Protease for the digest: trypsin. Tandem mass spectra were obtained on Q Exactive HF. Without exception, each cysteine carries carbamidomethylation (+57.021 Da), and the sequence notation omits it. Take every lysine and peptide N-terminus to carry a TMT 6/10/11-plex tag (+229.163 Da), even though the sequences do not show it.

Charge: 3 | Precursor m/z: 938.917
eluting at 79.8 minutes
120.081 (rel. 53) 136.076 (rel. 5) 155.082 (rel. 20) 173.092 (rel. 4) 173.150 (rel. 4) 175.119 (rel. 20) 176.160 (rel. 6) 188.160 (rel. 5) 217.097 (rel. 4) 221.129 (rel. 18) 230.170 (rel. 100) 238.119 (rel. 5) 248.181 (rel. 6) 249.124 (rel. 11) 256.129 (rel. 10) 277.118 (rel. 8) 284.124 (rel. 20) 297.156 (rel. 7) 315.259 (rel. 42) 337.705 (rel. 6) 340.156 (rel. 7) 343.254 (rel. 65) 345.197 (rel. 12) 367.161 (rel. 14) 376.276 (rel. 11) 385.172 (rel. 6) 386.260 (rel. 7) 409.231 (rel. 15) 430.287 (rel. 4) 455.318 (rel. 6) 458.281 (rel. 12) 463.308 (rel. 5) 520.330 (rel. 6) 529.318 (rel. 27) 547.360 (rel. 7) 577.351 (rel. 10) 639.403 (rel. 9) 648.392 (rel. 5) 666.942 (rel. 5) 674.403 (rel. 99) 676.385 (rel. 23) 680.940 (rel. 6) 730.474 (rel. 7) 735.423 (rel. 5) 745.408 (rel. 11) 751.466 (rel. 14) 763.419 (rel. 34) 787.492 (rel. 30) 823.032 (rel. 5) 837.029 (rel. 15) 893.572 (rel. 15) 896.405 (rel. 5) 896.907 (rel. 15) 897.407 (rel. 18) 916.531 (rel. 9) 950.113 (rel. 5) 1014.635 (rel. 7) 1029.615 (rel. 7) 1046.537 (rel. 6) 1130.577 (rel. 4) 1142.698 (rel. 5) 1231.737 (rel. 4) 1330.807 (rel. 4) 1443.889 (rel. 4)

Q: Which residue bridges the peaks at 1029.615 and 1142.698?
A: A residue mass of 113.084, that of leucine or isoleucine (L/I), matches the observed gap of 113.083.

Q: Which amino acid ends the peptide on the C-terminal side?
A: Lysine [K].

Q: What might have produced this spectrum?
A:
1) IPAQPKPGLVNVLIEIPGGSK | almost certain

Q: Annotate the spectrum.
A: 230.170 -> whole tag | 297.156 -> int. PAQ | 315.259 -> a1 | 337.705 -> y5 2+ | 343.254 -> b1 | 376.276 -> y1 | 463.308 -> y2 | 520.330 -> y3 | 547.360 -> b6 2+ | 577.351 -> y4 | 639.403 -> b4 | 674.403 -> y5 | 680.940 -> b9 2+ | 730.474 -> b10 2+ | 751.466 -> int. PAQPK | 787.492 -> y6 | 837.029 -> b12 2+ | 893.572 -> b13 2+ | 916.531 -> y7 | 950.113 -> b14 2+ | 1014.635 -> b15 2+ | 1029.615 -> y8 | 1142.698 -> y9

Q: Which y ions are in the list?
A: y1, y2, y3, y4, y5, y6, y7, y8 and y9.